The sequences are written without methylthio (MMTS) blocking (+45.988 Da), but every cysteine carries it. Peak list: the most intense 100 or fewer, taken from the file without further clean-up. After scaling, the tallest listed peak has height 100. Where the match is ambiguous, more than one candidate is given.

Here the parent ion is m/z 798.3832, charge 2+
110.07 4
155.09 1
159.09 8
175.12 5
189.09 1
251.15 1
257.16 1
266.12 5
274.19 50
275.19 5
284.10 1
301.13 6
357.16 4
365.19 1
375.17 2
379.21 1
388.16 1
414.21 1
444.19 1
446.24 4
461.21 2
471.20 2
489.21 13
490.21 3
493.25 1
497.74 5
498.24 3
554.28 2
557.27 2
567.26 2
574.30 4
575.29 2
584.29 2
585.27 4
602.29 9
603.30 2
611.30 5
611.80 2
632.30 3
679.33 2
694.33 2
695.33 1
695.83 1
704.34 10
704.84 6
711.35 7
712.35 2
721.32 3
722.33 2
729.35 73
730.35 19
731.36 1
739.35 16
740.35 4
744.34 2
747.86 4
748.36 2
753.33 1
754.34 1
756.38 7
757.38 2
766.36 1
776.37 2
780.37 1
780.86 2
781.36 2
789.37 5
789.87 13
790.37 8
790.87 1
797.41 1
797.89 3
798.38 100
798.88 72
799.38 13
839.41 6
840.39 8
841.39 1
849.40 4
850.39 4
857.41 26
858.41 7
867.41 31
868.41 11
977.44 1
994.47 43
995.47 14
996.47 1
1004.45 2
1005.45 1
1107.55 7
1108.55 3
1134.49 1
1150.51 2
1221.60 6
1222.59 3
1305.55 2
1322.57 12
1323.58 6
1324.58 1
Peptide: TSWNIHQPGEGDVR
How sure: confident
Formula: C68H102N22O23
Calculated monoisotopic mass: 1594.7488 Da
Matched intensity: 94%
Bonds covered: 11 of 13
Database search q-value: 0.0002
Source protein: 5-formyltetrahydrofolate cyclo-ligase (Mthfs, A0ABK0LXC0)
Position in protein: 107-120
Species: Rattus norvegicus
Observed mass: 1594.752 Da
Labelled peaks: 175.12 is y1+ | 274.19 is y2+ | 446.24 is y4+ | 632.30 is y6+ | 729.35 is y7+ | 857.41 is y8+ | 994.47 is y9+ | 497.74 is y9++ | 1107.55 is y10+ | 554.28 is y10++ | 1221.60 is y11+ | 611.30 is y11++ | 704.34 is y12++ | 747.86 is y13++ | 189.09 is b2+ | 375.17 is b3+ | 489.21 is b4+ | 602.29 is b5+ | 739.35 is b6+ | 867.41 is b7+ | 1322.57 is b12+ | 257.16 is y2-NH3+ | 557.27 is y5-H2O+ | 839.41 is y8-H2O+ | 840.39 is y8-NH3+ | 977.44 is y9-NH3+ | 695.83 is y12-NH3++ | 357.16 is b3-H2O+ | 471.20 is b4-H2O+ | 584.29 is b5-H2O+ | 585.27 is b5-NH3+ | 849.40 is b7-H2O+ | 850.39 is b7-NH3+ | 1004.45 is b9-NH3+ | 567.26 is b10-NH3++ | 1305.55 is b12-NH3+ | 461.21 is a4+ | 574.30 is a5+ | 711.35 is a6+ | 789.37 is p-H2O++ | 789.87 is p-NH3++ | 798.38 is p++ | 251.15 is IH internal | 266.12 is HQ internal | 301.13 is WN internal | 365.19 is NIH internal | 379.21 is IHQ internal | 388.16 is SWN internal | 414.21 is WNI internal | 493.25 is NIHQ internal | 110.07 is imm. H | 159.09 is imm. W | 275.19 is y2+ M+1 | 498.24 is y9++ M+1 | 603.30 is b5+ M+1 | 611.80 is y11++ M+1 | 704.84 is y12++ M+1 | 712.35 is a6+ M+1 | 730.35 is y7+ M+1 | 731.36 is y7+ M+2 | 740.35 is b6+ M+1 | 748.36 is y13++ M+1 | 790.37 is p-NH3++ M+1 | 790.87 is p-NH3++ M+2 | 798.88 is p++ M+1 | 799.38 is p++ M+2 | 841.39 is y8-NH3+ M+1 | 858.41 is y8+ M+1 | 868.41 is b7+ M+1 | 995.47 is y9+ M+1 | 996.47 is y9+ M+2 | 1005.45 is b9-NH3+ M+1 | 1108.55 is y10+ M+1 | 1323.58 is b12+ M+1 | 1324.58 is b12+ M+2

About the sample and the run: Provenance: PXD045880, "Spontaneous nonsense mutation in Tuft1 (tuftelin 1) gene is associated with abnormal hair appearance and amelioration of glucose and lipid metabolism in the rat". Species sampled: Rattus norvegicus. Peptides were produced with trypsin as the protease. MS/MS on Orbitrap Exploris 480, fragmentation by HCD.